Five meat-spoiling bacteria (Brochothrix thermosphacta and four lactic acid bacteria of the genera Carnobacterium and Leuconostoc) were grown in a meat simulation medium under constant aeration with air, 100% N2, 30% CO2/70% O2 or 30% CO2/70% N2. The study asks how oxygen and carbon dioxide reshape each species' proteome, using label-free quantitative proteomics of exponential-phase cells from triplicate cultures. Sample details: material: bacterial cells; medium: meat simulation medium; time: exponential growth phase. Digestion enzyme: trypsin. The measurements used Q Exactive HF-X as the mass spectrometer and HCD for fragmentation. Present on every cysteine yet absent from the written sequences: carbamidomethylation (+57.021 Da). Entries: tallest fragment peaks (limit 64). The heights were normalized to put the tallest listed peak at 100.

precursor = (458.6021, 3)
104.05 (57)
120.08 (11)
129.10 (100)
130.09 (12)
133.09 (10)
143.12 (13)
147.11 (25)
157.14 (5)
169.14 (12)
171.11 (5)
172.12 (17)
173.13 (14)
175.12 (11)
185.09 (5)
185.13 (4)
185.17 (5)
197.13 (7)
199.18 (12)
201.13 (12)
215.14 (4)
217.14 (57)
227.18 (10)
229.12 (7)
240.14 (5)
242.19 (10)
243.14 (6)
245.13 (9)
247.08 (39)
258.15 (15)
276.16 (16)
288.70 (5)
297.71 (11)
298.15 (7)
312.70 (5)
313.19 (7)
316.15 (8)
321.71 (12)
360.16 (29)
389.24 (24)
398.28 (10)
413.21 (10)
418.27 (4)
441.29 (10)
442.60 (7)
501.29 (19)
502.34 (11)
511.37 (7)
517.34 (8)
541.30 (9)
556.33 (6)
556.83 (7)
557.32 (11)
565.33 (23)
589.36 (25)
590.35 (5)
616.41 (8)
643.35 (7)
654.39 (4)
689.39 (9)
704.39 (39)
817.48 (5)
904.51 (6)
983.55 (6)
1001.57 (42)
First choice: MIKPSIDSLLEK, very high
Modifications: none
Precursor mass error: +15.2 ppm
Backbone bonds with an ion: 9 of 11
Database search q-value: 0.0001
Species: Brochothrix thermosphacta
Order not fixed by the main ion series: M1-I2, S8-L9
Ions assigned:
- y(1)-H2O, 129.10
- imm. M, 104.05
- a(2), 217.14
- y(9), 1001.57
- y(6), 704.39
- y(5), 589.36
- y(1), 147.11
- y(3), 389.24
- y(10)^2+, 565.33
- y(9)^2+, 501.29
- y(2), 276.16
- y(2)-H2O, 258.15
- int SI-CO, 173.13
- int SI, 201.13
- int LL-CO, 199.18
- y(1)-NH3, 130.09
- b(5), 557.32
- int PSID, 413.21
- int IK, 242.19
- int LL, 227.18
- b(10)-NH3^2+, 541.30
- b(2), 245.13
- int SID, 316.15
- int SID-H2O, 298.15
- int ID, 229.12
- y(10)-NH3^2+, 556.83
- y(8), 904.51
- y(10)-H2O^2+, 556.33
- int LE, 243.14
- y(9)-H2O, 983.55
- int PS, 185.09
- y(7), 817.48
- int LE-CO, 215.14